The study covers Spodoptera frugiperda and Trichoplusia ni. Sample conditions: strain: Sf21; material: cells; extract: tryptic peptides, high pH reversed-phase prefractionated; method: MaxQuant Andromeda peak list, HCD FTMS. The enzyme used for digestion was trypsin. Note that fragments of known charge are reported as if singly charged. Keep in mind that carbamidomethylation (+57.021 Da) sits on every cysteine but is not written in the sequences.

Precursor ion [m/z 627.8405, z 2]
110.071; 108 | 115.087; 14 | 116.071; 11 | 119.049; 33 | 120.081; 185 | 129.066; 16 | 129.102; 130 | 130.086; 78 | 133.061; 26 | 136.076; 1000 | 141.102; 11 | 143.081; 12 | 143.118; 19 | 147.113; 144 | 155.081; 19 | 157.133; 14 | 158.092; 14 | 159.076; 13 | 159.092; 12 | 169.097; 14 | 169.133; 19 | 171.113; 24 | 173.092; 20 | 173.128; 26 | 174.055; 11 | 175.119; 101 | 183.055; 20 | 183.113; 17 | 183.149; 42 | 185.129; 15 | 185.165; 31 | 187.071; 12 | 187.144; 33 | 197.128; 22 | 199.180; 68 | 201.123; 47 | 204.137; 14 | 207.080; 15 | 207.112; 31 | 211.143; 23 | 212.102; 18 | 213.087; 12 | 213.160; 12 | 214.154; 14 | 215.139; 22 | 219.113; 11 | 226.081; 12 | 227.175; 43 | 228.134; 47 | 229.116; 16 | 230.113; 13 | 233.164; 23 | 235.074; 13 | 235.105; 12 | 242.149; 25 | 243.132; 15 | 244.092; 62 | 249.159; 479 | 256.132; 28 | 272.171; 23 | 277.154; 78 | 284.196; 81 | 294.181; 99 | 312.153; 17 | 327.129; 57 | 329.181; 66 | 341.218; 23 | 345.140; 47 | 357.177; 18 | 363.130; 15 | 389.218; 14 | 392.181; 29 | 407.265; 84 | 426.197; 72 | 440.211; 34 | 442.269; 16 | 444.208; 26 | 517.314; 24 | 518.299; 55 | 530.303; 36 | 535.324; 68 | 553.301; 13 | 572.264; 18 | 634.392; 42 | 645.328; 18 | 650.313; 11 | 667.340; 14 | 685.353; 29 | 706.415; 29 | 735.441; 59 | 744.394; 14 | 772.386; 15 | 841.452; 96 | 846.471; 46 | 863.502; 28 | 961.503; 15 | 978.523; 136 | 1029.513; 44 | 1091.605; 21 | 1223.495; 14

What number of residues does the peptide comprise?
10 amino acid residues.

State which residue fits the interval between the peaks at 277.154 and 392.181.
The observed gap, 115.027, agrees with the residue mass of aspartate (D), 115.027.

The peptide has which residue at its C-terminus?
K = lysine.

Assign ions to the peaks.
imm F at 120.081, y1-H2O at 129.102, y1-NH3 at 130.086, imm Y at 136.076, y1 at 147.113, internal-TV-CO at 173.128, internal-TV-H2O at 183.113, internal-TV at 201.123, internal-QT-H2O at 212.102, internal-QL-CO at 214.154, internal-VQ at 228.134, internal-QT at 230.113, internal-QL at 242.149, internal-DQ at 244.092, a2 at 249.159, b2 at 277.154, y2 at 294.181, internal-DQT-H2O at 327.129, internal-QTV at 329.181, internal-VQL at 341.218, internal-DQT at 345.140, internal-LDQ at 357.177, internal-QLF at 389.218, b3 at 392.181, y3 at 407.265, internal-TVQL at 442.269, internal-DQTV at 444.208, y4-H2O at 517.314, y4-NH3 at 518.299, y4 at 535.324, y5 at 634.392, y6 at 735.441, y7-NH3 at 846.471, y7 at 863.502, b8 at 961.503, y8 at 978.523, y9 at 1091.605

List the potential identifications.
YLDQTVQLFK
Estimated confidence: 0.99

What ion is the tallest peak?
The peak at m/z 136.076 comes from imm Y, that is, the immonium ion of tyrosine.

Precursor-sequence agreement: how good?
The deviation from the calculated m/z of 627.8401 is +0.7 ppm.

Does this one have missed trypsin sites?
None were missed.